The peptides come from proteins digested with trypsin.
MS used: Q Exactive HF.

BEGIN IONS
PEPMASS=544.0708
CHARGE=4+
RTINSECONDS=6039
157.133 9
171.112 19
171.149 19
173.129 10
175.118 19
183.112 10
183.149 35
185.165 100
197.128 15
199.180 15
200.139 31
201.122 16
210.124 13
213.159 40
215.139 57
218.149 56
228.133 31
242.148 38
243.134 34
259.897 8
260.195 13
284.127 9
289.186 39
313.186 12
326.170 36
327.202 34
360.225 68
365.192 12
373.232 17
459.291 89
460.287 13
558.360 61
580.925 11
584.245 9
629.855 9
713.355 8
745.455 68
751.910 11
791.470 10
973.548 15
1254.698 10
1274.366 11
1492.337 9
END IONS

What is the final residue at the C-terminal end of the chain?
Lysine (K)

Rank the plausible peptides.
VINIHTIKPLDEELVVAAAK
Confidence: 99%

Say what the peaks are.
218.149 [y(2) +AK]; 289.186 [y(3) +A]; 360.225 [y(4) +A]; 459.291 [y(5) +V]; 558.360 [y(6) +V]; 1254.698 [y(12)]; 213.159 [b(2) +VI]; 327.202 [b(3) +N]; 791.470 [b(7)]; 460.287 [b(8)²⁺ +K]; 751.910 [b(13)²⁺]; 200.139 [y(2)-H2O]; 201.122 [y(2)-NH3]; 185.165 [a(2)]; 171.112 [int(VA)]; 197.128 [int(TI-H2O)]; 215.139 [int(TI)]; 228.133 [int(IN)]; 242.148 [int(VAA)]; 243.134 [int(EL)]; 313.186 [int(VAAA)]; 326.170 [int(PLD)]; 365.192 [int(NIH)]

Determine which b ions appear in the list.
b2, b3, b7, b8 and b13.

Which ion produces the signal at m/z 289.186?
Peak m/z 289.186 -> y(3): the last 3 residues (AAK), charge 1+.

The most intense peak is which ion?
You are looking at a(2) at m/z 185.165, which corresponds to the first 2 residues (VI), charge 1+, minus CO.

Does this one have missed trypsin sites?
The peptide contains none.